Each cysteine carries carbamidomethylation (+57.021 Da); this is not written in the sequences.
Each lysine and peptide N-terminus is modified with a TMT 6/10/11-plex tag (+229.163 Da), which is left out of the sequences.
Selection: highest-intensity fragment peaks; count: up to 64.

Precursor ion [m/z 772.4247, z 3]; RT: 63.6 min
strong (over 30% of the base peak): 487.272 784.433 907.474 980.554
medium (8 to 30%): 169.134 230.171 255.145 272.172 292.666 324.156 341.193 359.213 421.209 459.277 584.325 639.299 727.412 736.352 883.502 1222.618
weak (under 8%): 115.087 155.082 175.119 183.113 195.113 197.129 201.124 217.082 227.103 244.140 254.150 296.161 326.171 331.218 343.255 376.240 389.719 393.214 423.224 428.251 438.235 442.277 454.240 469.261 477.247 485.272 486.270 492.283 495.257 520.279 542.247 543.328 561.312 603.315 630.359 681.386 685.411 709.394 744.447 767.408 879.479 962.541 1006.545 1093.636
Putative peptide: EQPPPEVTDIPVGPSTGLPR
Probability correct: 99%
Calculated mass: 2314.2372 Da; Precursor error: +6.5 ppm; Matched intensity: 82%; Cleavages seen: 15 of 19; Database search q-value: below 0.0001; Protein match: Beta-taxilin (Txlnb, Q8VBT1); Location: 656-675; Measured neutral mass: 2314.252 Da; Residues whose order the peaks leave open: P4-E6, T8-D9, G17-L18
Assigned peaks: {"y(1)": 175.119, "y(2)": 272.172, "y(4)": 442.277, "y(5)": 543.328, "y(6)": 630.359, "y(7)": 727.412, "y(8)": 784.433, "y(9)": 883.502, "y(10)": 980.554, "y(11)": 1093.636, "b(1)": 359.213, "b(2)": 487.272, "b(3)": 584.325, "b(6)": 907.474, "b(7)": 1006.545, "b(9)": 1222.618, "y(2)-NH3": 255.145, "y(7)-H2O": 709.394, "y(8)-NH3": 767.408, "y(10)-H2O": 962.541, "b(2)-H2O": 469.261, "a(1)": 331.218, "a(2)": 459.277, "a(6)": 879.479, "GP internal": 155.082, "PV-CO internal": 169.134, "VT-H2O internal": 183.113, "PP internal": 195.113, "PV internal": 197.129, "VT internal": 201.124, "TD internal": 217.082, "PE internal": 227.103, "PVG internal": 254.150, "PPE internal": 324.156, "PEV internal": 326.171, "PPPE internal": 421.209, "PPEV internal": 423.224, "PVGPS internal": 438.235, "PPPEV internal": 520.279, "PEVTD internal": 542.247, "PPEVTD internal": 639.299, "whole tag": 230.171}

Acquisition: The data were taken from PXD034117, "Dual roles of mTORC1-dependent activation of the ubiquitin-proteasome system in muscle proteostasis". The biological material was derived from Mus musculus. Conditions of this sample: material: skeletal muscle. The digest was prepared with trypsin. Analysis was carried out on Q Exactive HF.